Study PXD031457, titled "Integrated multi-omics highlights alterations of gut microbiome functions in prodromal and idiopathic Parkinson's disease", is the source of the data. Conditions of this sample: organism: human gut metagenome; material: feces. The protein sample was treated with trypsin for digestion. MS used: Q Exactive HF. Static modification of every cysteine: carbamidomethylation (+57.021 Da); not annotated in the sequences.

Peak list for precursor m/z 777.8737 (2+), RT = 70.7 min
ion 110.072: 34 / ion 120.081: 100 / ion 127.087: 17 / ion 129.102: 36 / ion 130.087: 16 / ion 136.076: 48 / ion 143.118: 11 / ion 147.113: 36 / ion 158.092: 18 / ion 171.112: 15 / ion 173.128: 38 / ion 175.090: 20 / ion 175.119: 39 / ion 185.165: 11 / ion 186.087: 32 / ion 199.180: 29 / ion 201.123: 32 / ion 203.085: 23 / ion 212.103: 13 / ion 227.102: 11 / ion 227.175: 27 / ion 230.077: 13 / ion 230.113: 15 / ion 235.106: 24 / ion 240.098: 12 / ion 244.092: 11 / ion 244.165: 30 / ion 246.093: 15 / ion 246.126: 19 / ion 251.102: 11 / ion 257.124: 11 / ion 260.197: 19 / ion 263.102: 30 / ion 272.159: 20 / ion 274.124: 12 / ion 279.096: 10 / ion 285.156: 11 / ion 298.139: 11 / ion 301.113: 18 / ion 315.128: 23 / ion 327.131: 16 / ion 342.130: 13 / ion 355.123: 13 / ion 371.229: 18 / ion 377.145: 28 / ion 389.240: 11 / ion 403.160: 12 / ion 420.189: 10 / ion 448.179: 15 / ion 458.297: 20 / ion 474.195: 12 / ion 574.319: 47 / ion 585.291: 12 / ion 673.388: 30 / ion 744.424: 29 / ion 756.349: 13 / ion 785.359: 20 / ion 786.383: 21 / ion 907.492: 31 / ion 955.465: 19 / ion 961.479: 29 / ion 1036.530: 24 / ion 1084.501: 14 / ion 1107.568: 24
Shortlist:
* FDNAAEYAVGQEIK	0.99
Chemical formula: C69H103N17O24 | Theoretical neutral mass: 1553.7362 Da | Precursor mass error: -2.1 ppm | Explained intensity: 46% | Backbone bonds with an ion: 11 of 13 | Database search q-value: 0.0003 | Neutral mass: 1553.733 Da | Residues whose order the peaks leave open: F1-D2, G10-Q11
Peak labels: y1 at 147.113, y2 at 260.197, y3 at 389.240, y5 at 574.319, y6 at 673.388, y7 at 744.424, y8 at 907.492, y9 at 1036.530, y10 at 1107.568, b2 at 263.102, b3 at 377.145, b4 at 448.179, y1-18 at 129.102, y1-17 at 130.087, y3-18 at 371.229, a2 at 235.106, a4 at 420.189, internal NAA at 257.124, internal VGQ at 285.156, internal DNA at 301.113, internal GQE at 315.128, immonium F at 120.081, immonium Y at 136.076